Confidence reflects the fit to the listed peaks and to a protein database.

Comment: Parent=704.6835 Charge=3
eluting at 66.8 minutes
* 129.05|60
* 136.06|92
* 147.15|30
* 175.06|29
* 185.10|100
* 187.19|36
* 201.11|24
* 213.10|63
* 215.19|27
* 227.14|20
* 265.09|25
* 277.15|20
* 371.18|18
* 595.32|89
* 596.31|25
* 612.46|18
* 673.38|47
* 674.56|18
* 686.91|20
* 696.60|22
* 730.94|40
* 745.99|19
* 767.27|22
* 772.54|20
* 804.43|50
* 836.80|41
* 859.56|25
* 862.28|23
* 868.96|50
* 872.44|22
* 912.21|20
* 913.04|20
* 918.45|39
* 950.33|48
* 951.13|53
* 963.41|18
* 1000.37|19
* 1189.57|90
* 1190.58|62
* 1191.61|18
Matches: {"VLYEM(ox)DGVPEELAREAFK": "90%"}
Molecular formula: C94H146N22O31S
Precursor error: +2.0 ppm
Share of listed intensity explained: 61%
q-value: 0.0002
Observed mass: 2111.029 Da
Residues the ladder does not order: V1-L2, G7-V8, P9-E10, E11-L12, A13-F17
Annotated peaks:
129.05 y_1-H2O
136.06 imm(Y)
147.15 y_1
185.10 a_2
213.10 b_2
277.15 y_2-NH3
595.32 y_10 2+
673.38 y_12 2+
696.60 b_12 2+
730.94 y_13 2+
767.27 b_6
804.43 y_14 2+
868.96 y_15 2+
950.33 y_16 2+
963.41 y_8
1189.57 y_10
1190.58 y_10 isotope

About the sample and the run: The sample was digested using trypsin. Note that the data were acquired on Orbitrap Fusion with HCD fragmentation. Fragment masses are of low resolution, good to about 0.5 m/z.